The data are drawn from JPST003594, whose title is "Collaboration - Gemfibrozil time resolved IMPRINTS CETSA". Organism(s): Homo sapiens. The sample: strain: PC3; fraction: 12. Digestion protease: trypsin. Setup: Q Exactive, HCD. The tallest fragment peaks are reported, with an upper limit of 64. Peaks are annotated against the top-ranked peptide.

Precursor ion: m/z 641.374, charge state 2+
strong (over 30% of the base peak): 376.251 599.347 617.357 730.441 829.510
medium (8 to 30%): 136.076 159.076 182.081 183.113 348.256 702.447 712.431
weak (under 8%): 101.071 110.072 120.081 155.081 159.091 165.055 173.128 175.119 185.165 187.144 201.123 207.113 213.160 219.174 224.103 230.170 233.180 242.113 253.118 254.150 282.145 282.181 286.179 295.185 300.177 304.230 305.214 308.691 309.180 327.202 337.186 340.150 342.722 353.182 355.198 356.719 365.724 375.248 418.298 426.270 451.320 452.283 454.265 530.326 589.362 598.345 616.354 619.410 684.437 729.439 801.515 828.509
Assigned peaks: 182.081 is y1 +Y; 253.118 is y2 +A; 340.150 is y3 +S; 376.251 is b1 +(tmtpro)-A; 530.326 is b3 +PG; 617.357 is b4 +S; 730.441 is b5 +L; 829.510 is b6 +V; 599.347 is b4-H2O; 712.431 is b5-H2O; 348.256 is a1; 589.362 is a4; 702.447 is a5; 801.515 is a6; 155.081 is int PG; 159.076 is int SA; 173.128 is int SL-CO; 183.113 is int SL-H2O; 185.165 is int LV-CO; 201.123 is int SL; 213.160 is int LV; 224.103 is int PGS-H2O; 242.113 is int PGS; 355.198 is int PGSL; 454.265 is int PGSLV; 136.076 is imm Y; 305.214 is whole tag
Proposed peptides: {"(tmtpro)-APGSLVISAY": "99%"}
Modified residues: a TMTpro tag on the N-terminus
Matched intensity: 81%
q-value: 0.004
Taxon: Homo sapiens
Termini: one end was not made by the enzyme
Order taken from the database: P2-G3